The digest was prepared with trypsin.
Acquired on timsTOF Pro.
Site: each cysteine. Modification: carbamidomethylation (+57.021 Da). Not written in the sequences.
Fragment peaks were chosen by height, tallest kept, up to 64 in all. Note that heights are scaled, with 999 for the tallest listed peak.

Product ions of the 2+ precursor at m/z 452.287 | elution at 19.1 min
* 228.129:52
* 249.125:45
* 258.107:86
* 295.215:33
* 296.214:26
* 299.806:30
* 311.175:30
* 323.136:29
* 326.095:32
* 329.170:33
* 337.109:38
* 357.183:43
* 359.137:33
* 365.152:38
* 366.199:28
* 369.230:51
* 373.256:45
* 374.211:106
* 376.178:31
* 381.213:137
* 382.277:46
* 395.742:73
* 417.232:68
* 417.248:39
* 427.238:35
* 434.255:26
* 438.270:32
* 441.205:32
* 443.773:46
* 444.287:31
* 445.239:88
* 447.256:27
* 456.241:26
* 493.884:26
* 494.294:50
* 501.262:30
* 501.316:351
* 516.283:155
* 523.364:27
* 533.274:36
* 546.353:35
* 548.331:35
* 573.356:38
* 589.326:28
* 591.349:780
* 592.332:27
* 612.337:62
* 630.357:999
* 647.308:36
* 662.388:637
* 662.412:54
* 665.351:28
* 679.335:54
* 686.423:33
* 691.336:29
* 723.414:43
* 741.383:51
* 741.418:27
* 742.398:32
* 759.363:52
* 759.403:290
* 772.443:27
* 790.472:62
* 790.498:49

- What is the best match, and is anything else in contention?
    LKAPLYAK (confidence 0.99)

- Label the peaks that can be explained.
  295.215	b3-H2O+
381.213	y3+
395.742	y7++
443.773	parent-NH3++
494.294	y4+
523.364	b5+
591.349	y5+
662.388	y6+
686.423	b6+
790.472	y7+